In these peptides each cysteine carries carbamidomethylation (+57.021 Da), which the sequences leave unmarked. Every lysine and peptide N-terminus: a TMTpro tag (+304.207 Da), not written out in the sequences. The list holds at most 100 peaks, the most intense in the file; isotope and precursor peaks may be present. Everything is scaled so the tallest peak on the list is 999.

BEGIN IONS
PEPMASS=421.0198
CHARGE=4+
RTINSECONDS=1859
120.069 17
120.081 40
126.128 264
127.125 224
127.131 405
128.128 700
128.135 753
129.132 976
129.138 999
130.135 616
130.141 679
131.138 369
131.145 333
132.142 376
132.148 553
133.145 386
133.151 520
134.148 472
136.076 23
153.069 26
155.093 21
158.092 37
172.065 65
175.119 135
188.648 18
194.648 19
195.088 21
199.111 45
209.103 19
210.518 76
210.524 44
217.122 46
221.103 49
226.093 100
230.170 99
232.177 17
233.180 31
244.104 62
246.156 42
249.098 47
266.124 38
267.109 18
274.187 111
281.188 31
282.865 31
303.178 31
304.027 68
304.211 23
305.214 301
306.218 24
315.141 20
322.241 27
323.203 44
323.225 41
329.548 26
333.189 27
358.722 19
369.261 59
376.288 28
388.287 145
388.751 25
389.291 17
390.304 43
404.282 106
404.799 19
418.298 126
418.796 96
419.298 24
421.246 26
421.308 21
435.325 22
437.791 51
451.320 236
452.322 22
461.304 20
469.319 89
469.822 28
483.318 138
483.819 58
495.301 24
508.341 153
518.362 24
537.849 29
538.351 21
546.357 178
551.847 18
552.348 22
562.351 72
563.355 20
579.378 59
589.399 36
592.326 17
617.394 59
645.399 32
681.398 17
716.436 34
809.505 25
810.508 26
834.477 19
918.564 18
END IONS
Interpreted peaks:
126.128  reporter ion
127.125  reporter ion
127.131  reporter ion
128.128  reporter ion
128.135  reporter ion
129.132  reporter ion
129.138  reporter ion
130.135  reporter ion
130.141  reporter ion
131.138  reporter ion
131.145  reporter ion
132.142  reporter ion
132.148  reporter ion
133.145  reporter ion
133.151  reporter ion
134.148  reporter ion
305.214  tag ion
306.218  tag ion isotope
323.203  y3^2
358.722  y4^2
369.261  b1^2
451.320  y1
452.322  y1 isotope
483.318  b3^2
483.819  b3^2 isotope
508.341  y2
645.399  y3
716.436  y4
Suggested sequence: KDLAHGK
ID confidence: good, 95%
PTMs: only the fixed ones; Calculated monoisotopic mass: 1680.0504 Da; Explained intensity: 75%; Cleavages seen: 5 of 6; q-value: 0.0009; Source protein: BTB/POZ domain-containing protein 8 (Btbd8, D4A0X3); Position in protein: 661-667; Protein's organism: Rattus norvegicus

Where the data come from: Derived from Rattus norvegicus. Experimental condition: strain: Wistar (RjHan:WI), male; material: liver; fraction: 2. The peptides result from digestion with trypsin. Fragmentation by HCD; spectra measured on Q Exactive HF.